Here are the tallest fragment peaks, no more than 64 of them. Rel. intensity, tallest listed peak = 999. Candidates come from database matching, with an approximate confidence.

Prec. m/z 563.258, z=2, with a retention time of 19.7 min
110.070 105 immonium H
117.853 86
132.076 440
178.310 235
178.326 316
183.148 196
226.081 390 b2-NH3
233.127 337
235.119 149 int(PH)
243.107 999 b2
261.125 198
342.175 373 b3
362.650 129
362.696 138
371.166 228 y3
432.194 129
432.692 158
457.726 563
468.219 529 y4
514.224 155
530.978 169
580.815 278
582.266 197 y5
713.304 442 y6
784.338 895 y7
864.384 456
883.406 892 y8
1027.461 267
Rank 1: NQVAMNPHNT
Reliability: 0.99
Mods: none
Calculated monoisotopic mass: 1124.5033 Da
Measured neutral mass: 1124.501 Da
Stretches of unproven order: N1-Q2, H8-T10

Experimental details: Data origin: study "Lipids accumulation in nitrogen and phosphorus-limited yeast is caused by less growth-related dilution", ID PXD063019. Organisms in this study: Yarrowia lipolytica and Rhodotorula toruloides. Sample details: strain: IFO0880; material: cells; method: label-free data-dependent acquisition, Orbitrap Fusion Lumos. enzyme=trypsin. Ion dissociation was performed by HCD.